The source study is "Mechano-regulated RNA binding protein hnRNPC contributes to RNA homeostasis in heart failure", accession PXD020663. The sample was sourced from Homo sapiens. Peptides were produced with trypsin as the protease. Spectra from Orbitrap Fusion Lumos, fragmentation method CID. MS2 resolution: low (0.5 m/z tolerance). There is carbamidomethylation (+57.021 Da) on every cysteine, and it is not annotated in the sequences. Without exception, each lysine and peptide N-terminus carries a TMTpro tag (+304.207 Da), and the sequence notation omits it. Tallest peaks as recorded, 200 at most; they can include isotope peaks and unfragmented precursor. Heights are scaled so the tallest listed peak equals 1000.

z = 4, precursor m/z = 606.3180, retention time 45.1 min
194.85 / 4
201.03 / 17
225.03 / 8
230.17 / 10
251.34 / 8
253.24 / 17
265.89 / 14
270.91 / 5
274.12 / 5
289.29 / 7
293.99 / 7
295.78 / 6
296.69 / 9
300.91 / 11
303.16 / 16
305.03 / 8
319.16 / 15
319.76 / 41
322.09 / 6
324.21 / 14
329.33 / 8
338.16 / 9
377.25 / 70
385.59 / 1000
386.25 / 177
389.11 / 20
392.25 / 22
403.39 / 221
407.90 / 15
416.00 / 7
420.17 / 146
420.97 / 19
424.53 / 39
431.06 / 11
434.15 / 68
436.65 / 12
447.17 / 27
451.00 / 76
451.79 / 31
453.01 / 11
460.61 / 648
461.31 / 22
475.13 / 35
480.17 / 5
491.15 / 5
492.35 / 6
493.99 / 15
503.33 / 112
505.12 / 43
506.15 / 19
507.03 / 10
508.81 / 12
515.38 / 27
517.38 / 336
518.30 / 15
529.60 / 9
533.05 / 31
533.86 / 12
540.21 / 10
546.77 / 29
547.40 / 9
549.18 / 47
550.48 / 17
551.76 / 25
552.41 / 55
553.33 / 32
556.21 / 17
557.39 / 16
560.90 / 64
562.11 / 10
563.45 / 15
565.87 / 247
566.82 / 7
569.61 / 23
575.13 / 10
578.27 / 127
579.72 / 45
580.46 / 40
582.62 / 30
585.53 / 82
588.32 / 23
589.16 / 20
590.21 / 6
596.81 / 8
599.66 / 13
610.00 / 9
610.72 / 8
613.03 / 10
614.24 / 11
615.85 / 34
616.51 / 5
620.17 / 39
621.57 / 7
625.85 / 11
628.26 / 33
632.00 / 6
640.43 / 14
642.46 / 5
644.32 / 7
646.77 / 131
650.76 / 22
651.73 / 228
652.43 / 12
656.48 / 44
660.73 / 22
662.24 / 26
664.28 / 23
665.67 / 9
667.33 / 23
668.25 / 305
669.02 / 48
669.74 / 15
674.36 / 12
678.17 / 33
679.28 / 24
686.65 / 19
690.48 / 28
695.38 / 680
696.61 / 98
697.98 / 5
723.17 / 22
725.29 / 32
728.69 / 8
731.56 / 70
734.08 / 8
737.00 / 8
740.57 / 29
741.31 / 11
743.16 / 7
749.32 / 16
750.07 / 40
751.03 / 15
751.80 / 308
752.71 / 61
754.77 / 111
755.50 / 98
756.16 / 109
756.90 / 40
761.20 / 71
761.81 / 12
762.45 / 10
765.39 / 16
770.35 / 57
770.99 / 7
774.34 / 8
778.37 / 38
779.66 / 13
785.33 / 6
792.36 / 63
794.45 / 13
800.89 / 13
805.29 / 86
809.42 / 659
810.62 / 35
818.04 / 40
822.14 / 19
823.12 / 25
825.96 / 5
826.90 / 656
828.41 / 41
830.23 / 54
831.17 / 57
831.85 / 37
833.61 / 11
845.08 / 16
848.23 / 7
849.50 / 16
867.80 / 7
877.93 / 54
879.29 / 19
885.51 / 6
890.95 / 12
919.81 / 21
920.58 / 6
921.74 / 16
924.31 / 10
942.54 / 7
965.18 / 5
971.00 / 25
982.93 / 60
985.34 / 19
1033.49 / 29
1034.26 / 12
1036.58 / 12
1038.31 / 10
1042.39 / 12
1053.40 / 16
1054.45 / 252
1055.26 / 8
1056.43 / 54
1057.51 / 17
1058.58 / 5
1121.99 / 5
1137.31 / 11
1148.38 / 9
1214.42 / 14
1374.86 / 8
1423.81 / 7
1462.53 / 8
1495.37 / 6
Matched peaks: 770.35 [y3], 385.59 [y3 2+], 565.87 [y7 2+], 651.73 [y9 2+], 695.38 [y10 2+], 751.80 [y11 2+], 809.42 [y12 2+], 877.93 [y13 2+], 585.53 [y13 3+], 392.25 [b1], 505.12 [b2], 668.25 [b3], 805.29 [b4], 403.39 [b4 2+], 460.61 [b5 2+], 1033.49 [b6], 517.38 [b6 2+], 646.77 [b9 2+], 826.90 [b13 2+], 506.15 [b2 M+1]
Putative peptide: SLYHDISGDTSGDYRK - almost certain, 99%
Chemical formula: C93[13C]14H166N24[15N]4O35; Calculated monoisotopic mass: 2421.2421 Da; Mass error: +0.3 ppm; Cleavages seen: 9 of 15; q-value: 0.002; Protein: Annexin A11 (ANXA11, P50995); Taxon: Homo sapiens; Measured neutral mass: 2421.243 Da